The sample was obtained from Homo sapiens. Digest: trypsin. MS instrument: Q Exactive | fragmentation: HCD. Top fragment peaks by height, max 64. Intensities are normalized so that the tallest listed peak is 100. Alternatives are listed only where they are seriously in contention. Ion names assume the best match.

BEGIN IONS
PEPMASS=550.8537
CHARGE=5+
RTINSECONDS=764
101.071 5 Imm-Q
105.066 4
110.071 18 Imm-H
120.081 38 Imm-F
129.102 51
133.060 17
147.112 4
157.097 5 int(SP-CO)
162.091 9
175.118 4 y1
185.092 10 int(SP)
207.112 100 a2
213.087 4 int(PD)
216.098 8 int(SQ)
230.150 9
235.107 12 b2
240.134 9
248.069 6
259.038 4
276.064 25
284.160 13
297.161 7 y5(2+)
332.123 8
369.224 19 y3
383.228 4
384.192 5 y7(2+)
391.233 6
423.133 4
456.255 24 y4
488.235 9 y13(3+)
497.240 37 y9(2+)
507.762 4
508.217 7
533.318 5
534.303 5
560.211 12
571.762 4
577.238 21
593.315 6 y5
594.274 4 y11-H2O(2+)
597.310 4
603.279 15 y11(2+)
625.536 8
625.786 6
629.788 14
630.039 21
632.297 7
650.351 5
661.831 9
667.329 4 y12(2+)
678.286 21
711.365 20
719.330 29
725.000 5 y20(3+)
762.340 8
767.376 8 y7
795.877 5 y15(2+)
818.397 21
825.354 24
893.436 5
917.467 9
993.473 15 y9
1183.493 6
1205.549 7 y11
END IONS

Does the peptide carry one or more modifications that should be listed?
Negative.

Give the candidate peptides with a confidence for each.
SFSQQHSETQGAEKPDPESSHSPPR
Estimated probability: 99%

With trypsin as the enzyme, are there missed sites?
No site was missed.

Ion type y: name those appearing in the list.
y1, y3, y4, y5, y7, y9, y11, y12, y13, y15 and y20.